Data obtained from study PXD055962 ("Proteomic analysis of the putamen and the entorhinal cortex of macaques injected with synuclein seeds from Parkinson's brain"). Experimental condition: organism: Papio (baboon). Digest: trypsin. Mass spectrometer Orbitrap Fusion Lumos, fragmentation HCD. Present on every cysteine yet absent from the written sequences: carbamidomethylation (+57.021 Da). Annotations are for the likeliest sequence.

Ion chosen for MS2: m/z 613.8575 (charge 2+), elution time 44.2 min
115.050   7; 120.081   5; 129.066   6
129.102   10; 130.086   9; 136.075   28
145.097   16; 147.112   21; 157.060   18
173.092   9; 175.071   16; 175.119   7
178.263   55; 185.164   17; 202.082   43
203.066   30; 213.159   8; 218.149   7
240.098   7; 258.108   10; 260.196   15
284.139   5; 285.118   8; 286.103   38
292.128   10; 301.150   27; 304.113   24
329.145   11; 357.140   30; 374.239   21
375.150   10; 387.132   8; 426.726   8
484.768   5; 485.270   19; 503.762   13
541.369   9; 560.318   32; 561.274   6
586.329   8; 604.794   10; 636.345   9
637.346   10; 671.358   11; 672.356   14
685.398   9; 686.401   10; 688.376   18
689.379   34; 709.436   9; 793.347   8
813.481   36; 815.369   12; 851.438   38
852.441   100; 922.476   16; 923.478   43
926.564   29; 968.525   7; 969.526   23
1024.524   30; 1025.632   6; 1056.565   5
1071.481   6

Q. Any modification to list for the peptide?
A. No, nothing to report.

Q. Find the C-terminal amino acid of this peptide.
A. Lysine, K.

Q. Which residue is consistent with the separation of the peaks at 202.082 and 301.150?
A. Delta = 99.068; match: valine (V) (residue mass 99.068).

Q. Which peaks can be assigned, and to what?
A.
y1 +K 147.112
y2 +A 218.149
y5 +PIL 541.369
y8 +GSQ 813.481
y9 +L 926.564
y10 +V 1025.632
b2 +SN 202.082
b3 +V 301.150
y1-H2O 129.102
y1-NH3 130.086

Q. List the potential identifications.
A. SNVLGSQPILAK [firm, 99%]
Probably co-isolated: SDTAYQWNLK [z=2] - b2 203.066, y2 260.196, b3 304.113, y3 374.239, b4 375.150, y4 560.318, y5 688.376, y6 851.438, y7 922.476